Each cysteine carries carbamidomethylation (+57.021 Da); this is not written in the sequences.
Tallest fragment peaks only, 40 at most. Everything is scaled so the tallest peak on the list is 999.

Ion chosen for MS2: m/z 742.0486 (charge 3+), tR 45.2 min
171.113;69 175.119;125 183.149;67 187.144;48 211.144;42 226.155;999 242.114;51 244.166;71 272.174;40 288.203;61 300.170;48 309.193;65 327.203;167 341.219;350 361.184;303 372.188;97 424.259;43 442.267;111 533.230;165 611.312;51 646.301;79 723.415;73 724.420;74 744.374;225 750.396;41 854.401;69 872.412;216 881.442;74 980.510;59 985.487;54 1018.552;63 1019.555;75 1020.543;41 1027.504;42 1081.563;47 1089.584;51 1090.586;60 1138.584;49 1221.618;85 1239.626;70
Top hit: GIDGPIRGDVTGTIEPLGDGER - confident, 99%
Mods: none
Molecular formula: C93H154N28O35
Error: +4.9 ppm
Intensity explained: 35%
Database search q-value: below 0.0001
Precursor neutral mass: 2223.124 Da
Explained peaks: y1 = 175.119, y3 = 361.184, y5 = 533.230, y7++ = 372.188, y8 = 872.412, y9 = 985.487, y20++ = 1027.504, b2 = 171.113, b9 = 881.442, b10 = 980.510, b11 = 1081.563, b12 = 1138.584, b13 = 1239.626, y8-H2O = 854.401, b13-H2O = 1221.618, b13-H2O++ = 611.312

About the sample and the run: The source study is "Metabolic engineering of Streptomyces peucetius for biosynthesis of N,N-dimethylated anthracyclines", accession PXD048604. This one is from Streptomyces peucetius subsp. caesius. The protein sample was treated with trypsin for digestion. Mass spectrometer Q Exactive HF, fragmentation HCD.